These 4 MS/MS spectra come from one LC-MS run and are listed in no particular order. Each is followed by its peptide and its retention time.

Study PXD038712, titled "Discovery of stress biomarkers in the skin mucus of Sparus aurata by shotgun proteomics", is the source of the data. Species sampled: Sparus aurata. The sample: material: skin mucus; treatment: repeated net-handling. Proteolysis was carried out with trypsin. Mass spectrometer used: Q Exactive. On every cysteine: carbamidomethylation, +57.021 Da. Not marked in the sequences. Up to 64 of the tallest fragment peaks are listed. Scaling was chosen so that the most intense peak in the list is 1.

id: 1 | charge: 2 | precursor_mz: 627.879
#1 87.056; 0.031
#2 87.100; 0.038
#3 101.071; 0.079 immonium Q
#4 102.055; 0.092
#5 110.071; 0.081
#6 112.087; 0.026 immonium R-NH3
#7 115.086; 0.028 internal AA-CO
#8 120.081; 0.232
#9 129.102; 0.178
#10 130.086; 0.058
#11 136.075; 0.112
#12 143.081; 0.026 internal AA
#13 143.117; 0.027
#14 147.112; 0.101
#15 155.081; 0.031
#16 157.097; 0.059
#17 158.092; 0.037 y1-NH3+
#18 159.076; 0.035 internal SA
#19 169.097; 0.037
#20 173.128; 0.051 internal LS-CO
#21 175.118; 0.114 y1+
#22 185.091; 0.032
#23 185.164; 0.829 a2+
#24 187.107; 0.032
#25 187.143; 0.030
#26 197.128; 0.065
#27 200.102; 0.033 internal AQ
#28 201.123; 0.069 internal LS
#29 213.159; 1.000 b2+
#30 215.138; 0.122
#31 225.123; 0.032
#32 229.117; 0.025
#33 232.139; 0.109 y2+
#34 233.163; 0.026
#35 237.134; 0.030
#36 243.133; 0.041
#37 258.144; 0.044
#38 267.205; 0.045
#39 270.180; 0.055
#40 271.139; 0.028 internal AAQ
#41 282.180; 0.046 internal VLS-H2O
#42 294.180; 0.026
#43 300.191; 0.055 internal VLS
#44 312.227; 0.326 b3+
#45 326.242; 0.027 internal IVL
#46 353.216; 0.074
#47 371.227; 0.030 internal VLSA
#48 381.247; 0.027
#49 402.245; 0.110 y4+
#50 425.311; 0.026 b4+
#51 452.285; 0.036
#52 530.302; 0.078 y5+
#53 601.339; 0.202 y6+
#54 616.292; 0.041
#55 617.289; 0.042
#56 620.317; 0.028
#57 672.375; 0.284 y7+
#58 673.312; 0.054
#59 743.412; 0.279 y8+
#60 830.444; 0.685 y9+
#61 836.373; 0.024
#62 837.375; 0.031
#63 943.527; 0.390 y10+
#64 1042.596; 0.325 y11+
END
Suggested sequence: VIVLSAAAQGIGR
Conf.: 99%
Retention time: 84.5 min

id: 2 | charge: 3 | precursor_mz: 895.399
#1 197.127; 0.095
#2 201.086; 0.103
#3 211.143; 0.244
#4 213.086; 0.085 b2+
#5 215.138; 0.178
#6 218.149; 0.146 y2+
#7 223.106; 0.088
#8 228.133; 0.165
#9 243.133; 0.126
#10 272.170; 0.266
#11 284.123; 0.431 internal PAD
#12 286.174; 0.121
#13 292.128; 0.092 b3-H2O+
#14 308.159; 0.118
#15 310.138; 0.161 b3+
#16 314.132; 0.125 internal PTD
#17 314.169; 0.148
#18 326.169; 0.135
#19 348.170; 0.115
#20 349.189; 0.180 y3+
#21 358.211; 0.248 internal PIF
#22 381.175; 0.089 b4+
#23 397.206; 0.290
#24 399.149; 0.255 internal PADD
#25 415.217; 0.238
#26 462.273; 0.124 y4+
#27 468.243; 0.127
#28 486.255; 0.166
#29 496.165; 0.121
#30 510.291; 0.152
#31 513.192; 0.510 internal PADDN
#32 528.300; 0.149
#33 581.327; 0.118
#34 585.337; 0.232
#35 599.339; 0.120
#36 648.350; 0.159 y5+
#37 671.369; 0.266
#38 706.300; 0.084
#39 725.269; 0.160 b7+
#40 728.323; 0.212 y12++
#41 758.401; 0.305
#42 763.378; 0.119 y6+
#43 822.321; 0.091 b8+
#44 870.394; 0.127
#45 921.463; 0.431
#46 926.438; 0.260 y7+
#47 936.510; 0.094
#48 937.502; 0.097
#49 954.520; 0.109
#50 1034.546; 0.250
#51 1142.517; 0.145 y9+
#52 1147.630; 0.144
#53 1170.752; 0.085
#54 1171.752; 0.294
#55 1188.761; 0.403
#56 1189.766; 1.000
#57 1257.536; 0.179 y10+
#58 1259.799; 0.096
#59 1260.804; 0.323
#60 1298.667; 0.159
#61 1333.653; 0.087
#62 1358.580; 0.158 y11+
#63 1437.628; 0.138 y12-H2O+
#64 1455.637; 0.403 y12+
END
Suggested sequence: (-17.03)-QTPADDNPIFFPTDSEYDWLMAK
Conf.: 99%
Likely also present: AEIANLQTIPLFVQLLYSPVDNVK [z=3] - b2+ 201.09, b3+ 314.17, y6+ 671.37, y7+ 758.40, y8+ 921.46, b9+ 954.52, y9+ 1034.55, y10+ 1147.63
Retention time: 152.8 min

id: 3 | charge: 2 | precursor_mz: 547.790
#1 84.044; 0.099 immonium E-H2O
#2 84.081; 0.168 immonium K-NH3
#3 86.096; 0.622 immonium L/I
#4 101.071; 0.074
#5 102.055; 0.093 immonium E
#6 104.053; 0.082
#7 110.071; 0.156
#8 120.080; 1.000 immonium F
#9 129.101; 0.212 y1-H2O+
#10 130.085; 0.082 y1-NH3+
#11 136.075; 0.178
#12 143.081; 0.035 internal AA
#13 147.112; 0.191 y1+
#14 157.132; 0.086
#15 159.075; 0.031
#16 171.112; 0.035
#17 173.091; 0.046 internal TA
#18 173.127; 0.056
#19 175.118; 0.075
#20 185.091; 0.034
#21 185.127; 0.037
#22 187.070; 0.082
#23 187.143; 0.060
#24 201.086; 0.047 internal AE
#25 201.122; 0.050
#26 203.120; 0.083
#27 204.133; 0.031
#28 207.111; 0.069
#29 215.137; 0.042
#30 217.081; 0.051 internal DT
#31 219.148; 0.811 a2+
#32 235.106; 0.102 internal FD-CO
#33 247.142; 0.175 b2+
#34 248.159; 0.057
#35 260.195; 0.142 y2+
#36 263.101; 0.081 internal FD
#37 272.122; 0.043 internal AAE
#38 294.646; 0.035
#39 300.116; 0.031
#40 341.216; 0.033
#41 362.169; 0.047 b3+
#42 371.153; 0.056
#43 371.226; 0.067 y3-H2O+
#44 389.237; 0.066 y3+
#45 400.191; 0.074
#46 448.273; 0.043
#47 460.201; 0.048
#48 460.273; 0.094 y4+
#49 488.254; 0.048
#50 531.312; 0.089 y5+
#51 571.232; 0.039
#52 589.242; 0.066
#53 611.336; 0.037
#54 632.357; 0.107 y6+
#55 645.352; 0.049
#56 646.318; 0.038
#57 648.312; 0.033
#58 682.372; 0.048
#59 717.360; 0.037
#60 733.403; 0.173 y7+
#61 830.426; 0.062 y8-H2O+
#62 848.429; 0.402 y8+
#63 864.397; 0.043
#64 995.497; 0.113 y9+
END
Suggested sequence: VFDTTAAELK
Conf.: 99%
Retention time: 56.9 min

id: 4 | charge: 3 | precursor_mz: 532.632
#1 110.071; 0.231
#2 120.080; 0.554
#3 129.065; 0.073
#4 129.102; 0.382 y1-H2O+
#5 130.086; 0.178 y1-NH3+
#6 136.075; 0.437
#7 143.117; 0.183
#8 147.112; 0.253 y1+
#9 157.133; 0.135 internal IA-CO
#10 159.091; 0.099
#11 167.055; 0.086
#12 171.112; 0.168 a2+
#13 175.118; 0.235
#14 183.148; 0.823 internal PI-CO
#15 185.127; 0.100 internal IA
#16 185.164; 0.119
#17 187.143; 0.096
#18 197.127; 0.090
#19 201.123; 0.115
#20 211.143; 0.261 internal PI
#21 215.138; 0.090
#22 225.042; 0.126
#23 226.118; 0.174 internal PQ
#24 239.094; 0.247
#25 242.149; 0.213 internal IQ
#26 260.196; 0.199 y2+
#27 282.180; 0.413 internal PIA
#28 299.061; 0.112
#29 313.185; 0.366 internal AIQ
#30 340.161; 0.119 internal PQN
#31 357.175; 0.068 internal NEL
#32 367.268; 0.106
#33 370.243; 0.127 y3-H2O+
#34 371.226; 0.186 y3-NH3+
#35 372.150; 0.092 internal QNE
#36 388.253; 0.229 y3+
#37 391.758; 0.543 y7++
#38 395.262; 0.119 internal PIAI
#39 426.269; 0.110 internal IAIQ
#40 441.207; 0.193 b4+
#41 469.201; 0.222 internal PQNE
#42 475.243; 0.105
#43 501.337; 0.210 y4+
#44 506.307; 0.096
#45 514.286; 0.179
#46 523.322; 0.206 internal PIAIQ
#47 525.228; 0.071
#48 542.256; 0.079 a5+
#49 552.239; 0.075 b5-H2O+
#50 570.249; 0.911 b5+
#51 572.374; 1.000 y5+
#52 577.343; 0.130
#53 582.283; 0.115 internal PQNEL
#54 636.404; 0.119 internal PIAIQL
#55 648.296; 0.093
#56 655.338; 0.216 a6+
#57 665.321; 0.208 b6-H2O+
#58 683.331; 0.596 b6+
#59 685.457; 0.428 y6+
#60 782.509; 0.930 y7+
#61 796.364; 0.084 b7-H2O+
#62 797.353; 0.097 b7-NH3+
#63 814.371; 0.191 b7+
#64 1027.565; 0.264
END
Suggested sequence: TPQNELMPIAIQLK
Conf.: 95%
Retention time: 120.2 min